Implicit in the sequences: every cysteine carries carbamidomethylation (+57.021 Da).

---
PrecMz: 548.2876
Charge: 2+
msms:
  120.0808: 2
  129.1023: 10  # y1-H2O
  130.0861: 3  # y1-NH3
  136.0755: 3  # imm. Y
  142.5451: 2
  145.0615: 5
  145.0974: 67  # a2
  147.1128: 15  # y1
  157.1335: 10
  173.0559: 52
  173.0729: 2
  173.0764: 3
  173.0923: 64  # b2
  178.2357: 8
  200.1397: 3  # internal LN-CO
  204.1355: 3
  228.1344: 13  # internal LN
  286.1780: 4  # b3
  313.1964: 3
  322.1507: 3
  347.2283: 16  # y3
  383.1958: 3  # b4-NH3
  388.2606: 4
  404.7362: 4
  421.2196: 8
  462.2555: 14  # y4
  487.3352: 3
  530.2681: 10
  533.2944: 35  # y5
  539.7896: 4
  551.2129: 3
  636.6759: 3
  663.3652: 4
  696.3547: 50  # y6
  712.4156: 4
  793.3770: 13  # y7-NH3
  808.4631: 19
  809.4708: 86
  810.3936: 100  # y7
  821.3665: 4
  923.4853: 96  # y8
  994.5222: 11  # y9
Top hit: TALNYADSLK
Match probability: 99%
PTMs: none
Chemical formula: C48H78N12O17
Theoretical neutral mass: 1094.5608 Da
Intensity explained: 68%
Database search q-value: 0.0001
Observed mass: 1094.561 Da

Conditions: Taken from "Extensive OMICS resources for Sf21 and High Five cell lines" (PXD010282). Species listed for the study: Spodoptera frugiperda and Trichoplusia ni. Sample details: strain: High Five; material: cells; extract: tryptic peptides, high pH reversed-phase prefractionated; method: MaxQuant Andromeda peak list, HCD FTMS. Enzyme used for proteolysis: trypsin. The peak lists were processed by MaxQuant, which moves fragments of known charge to their 1+ m/z.